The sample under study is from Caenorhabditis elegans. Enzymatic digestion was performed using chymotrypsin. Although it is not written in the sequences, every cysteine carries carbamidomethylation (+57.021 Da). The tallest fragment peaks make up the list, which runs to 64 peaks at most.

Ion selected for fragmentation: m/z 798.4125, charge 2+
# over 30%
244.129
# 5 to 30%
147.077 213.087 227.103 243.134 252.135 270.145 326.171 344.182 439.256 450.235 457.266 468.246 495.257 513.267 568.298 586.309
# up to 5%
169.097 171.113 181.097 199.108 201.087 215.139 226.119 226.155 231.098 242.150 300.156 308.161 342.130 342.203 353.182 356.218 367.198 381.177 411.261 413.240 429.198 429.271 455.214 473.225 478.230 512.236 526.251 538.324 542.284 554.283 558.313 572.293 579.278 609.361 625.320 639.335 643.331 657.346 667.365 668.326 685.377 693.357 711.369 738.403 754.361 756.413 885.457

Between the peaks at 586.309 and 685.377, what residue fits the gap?
The two peaks differ by 99.068; this matches valine (V), residue mass 99.068.

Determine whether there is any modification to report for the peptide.
No, none.

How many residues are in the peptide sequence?
Its length is 15 residues.

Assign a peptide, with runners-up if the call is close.
ETILEVAEPTPATPQ
Confidence: 99%

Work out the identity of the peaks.
m/z 147.08: y1
m/z 244.13: y2
m/z 513.27: y5
m/z 711.37: y7
m/z 231.10: b2
m/z 344.18: b3
m/z 457.27: b4
m/z 586.31: b5
m/z 685.38: b6
m/z 756.41: b7
m/z 885.46: b8
m/z 226.12: y2-18
m/z 227.10: y2-17
m/z 495.26: y5-18
m/z 693.36: y7-18
m/z 213.09: b2-18
m/z 326.17: b3-18
m/z 439.26: b4-18
m/z 568.30: b5-18
m/z 667.37: b6-18
m/z 738.40: b7-18
m/z 429.27: a4
m/z 558.31: a5
m/z 169.10: int(PA)
m/z 171.11: int(VA)
m/z 181.10: int(PT-18)
m/z 199.11: int(PT)
m/z 201.09: int(AE)
m/z 215.14: int(TI)
m/z 243.13: int(LE)
m/z 252.14: int(TPA-18)
m/z 270.15: int(TPA)
m/z 300.16: int(EVA)
m/z 342.20: int(LEV)
m/z 356.22: int(ILE)
m/z 367.20: int(PTPA)
m/z 413.24: int(LEVA)
m/z 429.20: int(EVAE)
m/z 468.25: int(PTPAT)

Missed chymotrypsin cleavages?
1: after L4.

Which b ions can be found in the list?
b2, b3, b4, b5, b6, b7 and b8.